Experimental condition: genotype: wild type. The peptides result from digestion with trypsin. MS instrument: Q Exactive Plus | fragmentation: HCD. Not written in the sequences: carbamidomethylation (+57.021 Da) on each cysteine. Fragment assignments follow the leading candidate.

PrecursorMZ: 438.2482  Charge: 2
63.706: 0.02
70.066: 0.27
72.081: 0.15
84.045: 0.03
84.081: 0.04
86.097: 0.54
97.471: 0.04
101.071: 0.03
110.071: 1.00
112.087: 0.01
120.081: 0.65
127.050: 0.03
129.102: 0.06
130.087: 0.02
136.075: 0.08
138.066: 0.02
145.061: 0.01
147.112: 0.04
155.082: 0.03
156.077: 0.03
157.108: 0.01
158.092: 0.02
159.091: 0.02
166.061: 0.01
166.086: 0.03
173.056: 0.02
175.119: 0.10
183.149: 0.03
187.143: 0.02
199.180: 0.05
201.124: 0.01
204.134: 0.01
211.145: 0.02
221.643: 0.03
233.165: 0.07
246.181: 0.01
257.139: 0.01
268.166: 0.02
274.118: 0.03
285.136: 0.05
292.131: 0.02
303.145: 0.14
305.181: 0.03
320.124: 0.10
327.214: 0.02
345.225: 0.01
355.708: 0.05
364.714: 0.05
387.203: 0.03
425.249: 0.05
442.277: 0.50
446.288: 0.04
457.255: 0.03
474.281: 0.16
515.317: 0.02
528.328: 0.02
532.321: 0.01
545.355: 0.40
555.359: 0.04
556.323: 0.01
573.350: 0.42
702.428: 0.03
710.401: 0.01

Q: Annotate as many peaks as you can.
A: 166.086 [y1]; 303.145 [y2]; 327.214 [b3]; 474.281 [b4]; 573.350 [b5]; 355.708 [b6^2]; 285.136 [y2-H2O]; 457.255 [b4-NH3]; 556.323 [b5-NH3]; 446.288 [a4]; 545.355 [a5]; 72.081 [imm(V)]; 86.097 [imm(L/I)]; 110.071 [imm(H)]; 112.087 [imm(R-NH3)]; 120.081 [imm(F)]

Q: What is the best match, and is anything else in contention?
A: RGLFVHF, probability 95%
Another precursor seems to contribute: GDFIPGLR, 2+, precursor 437.74. Ions: 173.056 [b2]; 175.119 [y1]; 320.124 [b3]; 345.225 [y3]; 442.277 [y4]; 555.359 [y5]; 702.428 [y6]